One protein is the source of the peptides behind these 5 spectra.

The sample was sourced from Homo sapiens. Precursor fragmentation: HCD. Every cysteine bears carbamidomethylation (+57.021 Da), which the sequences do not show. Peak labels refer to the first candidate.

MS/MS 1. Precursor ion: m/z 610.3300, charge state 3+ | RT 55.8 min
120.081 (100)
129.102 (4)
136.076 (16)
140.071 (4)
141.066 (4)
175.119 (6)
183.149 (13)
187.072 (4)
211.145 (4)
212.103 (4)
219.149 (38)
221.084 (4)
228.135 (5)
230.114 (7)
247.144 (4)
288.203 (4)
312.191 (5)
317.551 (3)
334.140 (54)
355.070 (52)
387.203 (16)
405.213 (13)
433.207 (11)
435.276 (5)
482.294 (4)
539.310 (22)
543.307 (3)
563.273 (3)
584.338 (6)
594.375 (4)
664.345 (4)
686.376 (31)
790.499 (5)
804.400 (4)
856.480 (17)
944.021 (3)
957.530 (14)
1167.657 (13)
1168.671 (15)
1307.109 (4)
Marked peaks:
Imm-F 120.081
y1 175.119
internal PI-CO 183.149
b2 187.072
internal PI 211.145
internal QT-H2O 212.103
internal FV-CO 219.149
internal VQ 228.135
internal QT 230.114
internal FV 247.144
y2 288.203
internal TPI 312.191
b3 334.140
a4 405.213
b4 433.207
y5 539.310
y11^2 584.338
y6 686.376
y8 856.480
y9 957.530
y11 1167.657
Possible identities:
#1 ADFVQTPITGIFGGHIR, probability 0.99

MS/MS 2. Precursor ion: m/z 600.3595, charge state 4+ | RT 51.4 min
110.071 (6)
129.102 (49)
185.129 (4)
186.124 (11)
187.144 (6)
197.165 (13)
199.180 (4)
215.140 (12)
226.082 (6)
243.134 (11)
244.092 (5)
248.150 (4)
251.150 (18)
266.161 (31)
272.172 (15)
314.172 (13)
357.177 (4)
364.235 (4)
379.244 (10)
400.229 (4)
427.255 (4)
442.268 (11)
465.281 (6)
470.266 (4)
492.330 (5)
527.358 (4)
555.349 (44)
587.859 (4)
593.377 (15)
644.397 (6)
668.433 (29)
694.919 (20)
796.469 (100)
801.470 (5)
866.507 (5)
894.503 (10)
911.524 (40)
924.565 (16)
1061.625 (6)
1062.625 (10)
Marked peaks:
Imm-H 110.071
internal IA 185.129
internal TL-CO 187.144
internal TL 215.140
internal EN-H2O 226.082
internal EL 243.134
internal EN 244.092
internal IH 251.150
internal HK 266.161
y2 272.172
internal IAE 314.172
internal LEN 357.177
internal LIH 364.235
internal IHK 379.244
y3 400.229
internal IAEL 427.255
b4 442.268
internal TLIH 465.281
internal LIHK 492.330
a5 527.358
b5 555.349
y10^2 587.859
y11^2 644.397
b6 668.433
y12^2 694.919
y7 796.469
y14^2 801.470
b8-NH3 894.503
b8 911.524
y8 924.565
y9 1061.625
Possible identities:
#1 KIAELLENVTLIHKPVSLQPR, probability 0.99

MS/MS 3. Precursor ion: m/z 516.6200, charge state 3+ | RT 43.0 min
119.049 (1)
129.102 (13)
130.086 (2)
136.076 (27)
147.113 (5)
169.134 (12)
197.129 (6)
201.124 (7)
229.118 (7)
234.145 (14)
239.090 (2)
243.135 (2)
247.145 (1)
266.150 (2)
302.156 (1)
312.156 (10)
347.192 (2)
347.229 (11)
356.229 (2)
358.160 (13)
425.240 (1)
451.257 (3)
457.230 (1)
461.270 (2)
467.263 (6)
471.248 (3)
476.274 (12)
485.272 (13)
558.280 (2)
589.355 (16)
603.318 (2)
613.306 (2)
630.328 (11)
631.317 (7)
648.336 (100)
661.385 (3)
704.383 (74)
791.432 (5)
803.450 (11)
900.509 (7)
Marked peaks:
y1-H2O 129.102
y1-NH3 130.086
Imm-Y 136.076
y1 147.113
internal PV-CO 169.134
internal PV 197.129
internal IS 201.124
internal DL 229.118
y2 234.145
internal IE 243.135
internal PVD 312.156
y3 347.229
b3 356.229
internal DLE 358.160
internal PVDL 425.240
internal VDLE 457.230
b4-H2O 467.263
internal DLEI 471.248
y4 476.274
b4 485.272
y5 589.355
b5-H2O 630.328
b5 648.336
y6 704.383
y7 803.450
y8 900.509
Possible identities:
#1 KNIEYPVDLEISK, probability 0.90

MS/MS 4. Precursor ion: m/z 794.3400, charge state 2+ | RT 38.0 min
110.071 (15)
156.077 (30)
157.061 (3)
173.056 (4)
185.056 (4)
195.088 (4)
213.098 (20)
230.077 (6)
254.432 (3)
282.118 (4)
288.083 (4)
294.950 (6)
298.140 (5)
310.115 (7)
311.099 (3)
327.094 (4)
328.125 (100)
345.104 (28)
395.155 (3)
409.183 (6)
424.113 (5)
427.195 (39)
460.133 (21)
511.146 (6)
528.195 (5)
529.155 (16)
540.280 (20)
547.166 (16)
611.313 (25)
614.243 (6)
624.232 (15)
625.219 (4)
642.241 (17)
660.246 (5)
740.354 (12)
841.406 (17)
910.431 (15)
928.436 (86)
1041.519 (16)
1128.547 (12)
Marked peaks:
Imm-H 110.071
y1 156.077
b2 173.056
y2-H2O 195.088
y2 213.098
b3 230.077
internal GDD 288.083
y3-H2O 310.115
y3-NH3 311.099
b4-H2O 327.094
y3 328.125
b4 345.104
y4-H2O 409.183
y4 427.195
b5 460.133
b6-H2O 529.155
y5 540.280
b6 547.166
y6 611.313
b7-H2O 642.241
b7 660.246
y7 740.354
y8 841.406
y9-H2O 910.431
y9 928.436
y10 1041.519
y11 1128.547
Possible identities:
#1 DGGDDSISTEALVN(deam)GH, probability 0.99

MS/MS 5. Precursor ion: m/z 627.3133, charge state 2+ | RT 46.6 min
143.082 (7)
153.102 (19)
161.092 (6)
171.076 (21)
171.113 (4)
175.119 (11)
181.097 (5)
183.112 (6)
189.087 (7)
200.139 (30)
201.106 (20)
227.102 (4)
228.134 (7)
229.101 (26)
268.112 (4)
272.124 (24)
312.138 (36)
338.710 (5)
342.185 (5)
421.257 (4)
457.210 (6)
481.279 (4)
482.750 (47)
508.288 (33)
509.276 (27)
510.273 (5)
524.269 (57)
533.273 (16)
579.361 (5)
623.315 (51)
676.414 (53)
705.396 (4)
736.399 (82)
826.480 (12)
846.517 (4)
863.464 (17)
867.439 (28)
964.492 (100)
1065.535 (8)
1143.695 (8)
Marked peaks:
a2 161.092
b2-H2O 171.076
y1 175.119
b2 189.087
internal PM-CO 201.106
internal PM 229.101
b3-H2O 272.124
internal PMI 342.185
y3 421.257
internal PMID 457.210
y8^2 482.750
y4 508.288
y9-H2O^2 524.269
y9^2 533.273
y5 623.315
y6 736.399
y7 867.439
y8 964.492
y9 1065.535
Possible identities:
#1 TSTPMIDSFVR, probability 0.99
Looks chimeric with: NLPPSGAVPVTGIPPHVVK (3+, m/z 627.03): b2 228.134, y5 579.361, y6 676.414, y8 846.517, y11 1143.695

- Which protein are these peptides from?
  Ubiquitin carboxyl-terminal hydrolase 10 (USP10, Q14694).

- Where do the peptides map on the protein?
  DGGDDSISTEALVNGH (165-180), KIAELLENVTLIHKPVSLQPR (395-415), TSTPMIDSFVR (457-467), ADFVQTPITGIFGGHIR (595-611), KNIEYPVDLEISK (702-714).

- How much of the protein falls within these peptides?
  Sequence coverage: 78/798 residues, 10%.